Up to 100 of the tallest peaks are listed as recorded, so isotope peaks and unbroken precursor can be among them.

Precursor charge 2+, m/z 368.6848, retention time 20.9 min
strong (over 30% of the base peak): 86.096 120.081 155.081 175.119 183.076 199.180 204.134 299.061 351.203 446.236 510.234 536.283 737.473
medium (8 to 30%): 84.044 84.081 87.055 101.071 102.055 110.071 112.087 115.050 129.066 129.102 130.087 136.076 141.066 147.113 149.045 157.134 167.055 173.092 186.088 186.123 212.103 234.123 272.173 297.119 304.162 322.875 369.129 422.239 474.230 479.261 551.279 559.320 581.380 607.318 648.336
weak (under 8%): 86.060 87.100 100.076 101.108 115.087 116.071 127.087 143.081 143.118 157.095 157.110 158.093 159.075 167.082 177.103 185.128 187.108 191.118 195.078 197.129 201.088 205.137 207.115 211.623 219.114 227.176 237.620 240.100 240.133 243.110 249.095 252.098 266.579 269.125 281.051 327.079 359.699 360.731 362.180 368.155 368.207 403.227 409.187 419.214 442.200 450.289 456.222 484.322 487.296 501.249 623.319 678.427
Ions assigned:
y1: 147.113
y2: 204.134
y3: 351.203
y4: 422.239
y4^2: 211.623
y5: 479.261
y5^2: 240.133
y6: 536.283
y7: 607.318
y7^2: 304.162
b2: 201.088
y1-18: 129.102
y1-17: 130.087
y2-18: 186.123
y2-17: 187.108
b2-18: 183.076
b3-18: 240.100
b4-18: 297.119
a1: 102.055
a2: 173.092
AGG internal: 186.088
Imm-E-18: 84.044
Imm-K-17: 84.081
Imm-K: 101.108
Imm-F: 120.081
y2 M+1: 205.137
Sequences that fit:
- EAGGAFGK [99%]
Molecular formula: C32H49N9O11; Theoretical neutral mass: 735.3552 Da; Mass error: -0.1 ppm; Intensity explained: 40%; Bond coverage: 7 of 7; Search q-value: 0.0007; Protein: ATPase inhibitor, mitochondrial (ATP5IF1, Q9UII2); Protein positions: 42-49; Organism: Homo sapiens; Precursor neutral mass: 735.355 Da; Residues the ladder does not order: none

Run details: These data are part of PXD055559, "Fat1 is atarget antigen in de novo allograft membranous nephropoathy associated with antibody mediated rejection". The sample was obtained from Homo sapiens. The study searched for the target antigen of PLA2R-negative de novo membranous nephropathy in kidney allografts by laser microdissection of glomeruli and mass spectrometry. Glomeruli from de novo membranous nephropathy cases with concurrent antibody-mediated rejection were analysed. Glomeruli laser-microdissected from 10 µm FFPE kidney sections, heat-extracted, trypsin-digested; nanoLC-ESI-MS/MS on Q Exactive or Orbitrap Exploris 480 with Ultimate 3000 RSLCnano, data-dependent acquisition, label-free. Experimental condition: material: kidney allograft glomeruli (laser-microdissected, FFPE). The digest was prepared with trypsin.